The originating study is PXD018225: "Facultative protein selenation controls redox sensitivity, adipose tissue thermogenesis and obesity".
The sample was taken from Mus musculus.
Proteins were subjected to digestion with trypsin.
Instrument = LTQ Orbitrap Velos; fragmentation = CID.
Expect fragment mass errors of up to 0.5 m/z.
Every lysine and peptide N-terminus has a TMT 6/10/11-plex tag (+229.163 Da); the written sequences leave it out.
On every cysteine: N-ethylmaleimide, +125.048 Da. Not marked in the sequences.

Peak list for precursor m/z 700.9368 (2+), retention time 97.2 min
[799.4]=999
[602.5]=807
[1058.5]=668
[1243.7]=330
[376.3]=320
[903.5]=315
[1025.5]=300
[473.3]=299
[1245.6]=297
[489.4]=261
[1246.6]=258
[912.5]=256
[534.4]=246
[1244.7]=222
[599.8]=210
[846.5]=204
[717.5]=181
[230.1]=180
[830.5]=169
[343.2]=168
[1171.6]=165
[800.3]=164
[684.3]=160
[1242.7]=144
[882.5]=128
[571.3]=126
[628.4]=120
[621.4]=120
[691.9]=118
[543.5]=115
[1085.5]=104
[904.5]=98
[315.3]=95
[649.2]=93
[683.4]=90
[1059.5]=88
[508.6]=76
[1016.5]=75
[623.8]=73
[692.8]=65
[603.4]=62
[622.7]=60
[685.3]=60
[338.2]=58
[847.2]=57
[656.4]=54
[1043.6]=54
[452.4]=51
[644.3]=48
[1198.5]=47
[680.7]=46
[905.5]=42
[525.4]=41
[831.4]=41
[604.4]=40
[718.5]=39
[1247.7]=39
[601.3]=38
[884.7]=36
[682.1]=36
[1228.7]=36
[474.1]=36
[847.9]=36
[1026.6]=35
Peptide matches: {"ICLDILK": "50%", "LCLDLLK": "50%"}
Mass alone cannot separate the I and L versions.
Peak assignments (best match): 799.4 [b4+]; 602.5 [y3+]; 1058.5 [y6+]; 376.3 [y1+]; 1025.5 [b6+]; 489.4 [y2+]; 912.5 [b5+]; 717.5 [y4+]; 830.5 [y5+]; 343.2 [b1+]; 800.3 [b4+ M+1]; 684.3 [b3+]; 571.3 [b2+]; 691.9 [p-H2O++]; 315.3 [a1+]; 1059.5 [y6+ M+1]; 603.4 [y3+ M+1]; 685.3 [b3+ M+1]; 656.4 [a3+]; 831.4 [y5+ M+1]; 718.5 [y4+ M+1]; 1026.6 [b6+ M+1]